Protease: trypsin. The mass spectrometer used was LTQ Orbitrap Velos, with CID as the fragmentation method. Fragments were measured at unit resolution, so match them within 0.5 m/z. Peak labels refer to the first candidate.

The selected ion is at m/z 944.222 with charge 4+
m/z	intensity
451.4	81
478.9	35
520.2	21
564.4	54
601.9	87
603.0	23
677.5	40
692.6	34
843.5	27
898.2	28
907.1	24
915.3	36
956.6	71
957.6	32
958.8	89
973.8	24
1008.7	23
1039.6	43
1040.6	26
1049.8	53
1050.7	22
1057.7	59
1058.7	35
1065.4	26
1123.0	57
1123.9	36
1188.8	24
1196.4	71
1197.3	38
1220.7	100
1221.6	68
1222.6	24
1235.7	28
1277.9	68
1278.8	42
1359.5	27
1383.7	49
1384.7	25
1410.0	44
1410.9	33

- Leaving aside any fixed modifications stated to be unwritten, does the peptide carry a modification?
  The answer is yes: an iTRAQ 8-plex tag on the N-terminus, oxidation on M2 and an iTRAQ 8-plex tag on K26.

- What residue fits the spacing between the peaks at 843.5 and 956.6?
  They sit 113.1 apart, and that matches leucine or isoleucine (L/I) (residue mass 113.1).

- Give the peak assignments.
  {"451.4": "y1", "564.4": "y2", "677.5": "y3", "1049.8": "y6", "1235.7": "y8", "915.3": "y13^2", "958.8": "y14^2", "1065.4": "y16^2", "1196.4": "y18^2", "1277.9": "y19^2", "1359.5": "y20^2", "1410.0": "y21^2", "843.5": "b4", "956.6": "b5", "1057.7": "b6", "1220.7": "b7", "1383.7": "b8", "973.8": "b13^2", "1188.8": "b17^2", "1039.6": "b6-H2O", "1123.0": "y17^2 or b16-H2O^2", "957.6": "b5+i", "1040.6": "b6-H2O+i", "1050.7": "y6+i", "1058.7": "b6+i", "1221.6": "b7+i", "1384.7": "b8+i"}

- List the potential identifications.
  - [+304.2054]-YM[+15.9949]NNITYYFDNVSSTEIYSVDQELLK[+304.2054] (near certain, 99%)

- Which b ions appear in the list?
  b4, b5, b6, b7, b8, b13 and b17.

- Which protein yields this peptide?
  La ribonucleoprotein 1, translational regulator (Larp1, A0A8I6GJC3, Rattus norvegicus), residues 486 to 511; number of other genes with the same peptide: 1.

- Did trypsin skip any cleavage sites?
  No missed sites.